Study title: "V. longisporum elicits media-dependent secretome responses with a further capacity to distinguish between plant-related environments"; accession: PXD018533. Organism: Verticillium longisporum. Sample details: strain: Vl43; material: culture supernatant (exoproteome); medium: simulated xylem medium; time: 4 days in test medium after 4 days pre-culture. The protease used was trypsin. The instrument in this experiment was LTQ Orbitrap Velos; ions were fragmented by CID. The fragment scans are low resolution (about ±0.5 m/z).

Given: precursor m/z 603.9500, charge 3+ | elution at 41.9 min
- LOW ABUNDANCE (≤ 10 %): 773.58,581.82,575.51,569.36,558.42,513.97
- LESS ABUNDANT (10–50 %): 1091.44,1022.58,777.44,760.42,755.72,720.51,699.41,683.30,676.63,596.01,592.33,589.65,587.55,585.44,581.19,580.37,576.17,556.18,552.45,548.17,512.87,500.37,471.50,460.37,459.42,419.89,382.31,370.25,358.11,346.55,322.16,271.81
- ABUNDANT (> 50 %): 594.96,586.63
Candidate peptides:
* WNPSITSSC[Carbamidomethyl]GNFLNGR - 90%
Mods: carbamidomethylation on C9
Calculated monoisotopic mass: 1808.8264 Da
Precursor mass error: +1.0 ppm
Explained intensity: 20%
Order not shown by the fragments: W1-N2, P3-T6, S8-C9, N11-F12, L13-R16
Fragment ions: 755.72: y14 2+, 580.37: b5-H2O, 459.42: y4, 676.63: b12 2+, 777.44: y7, 720.51: y6, 699.41: b6, 512.87: y9 2+, 370.25: a3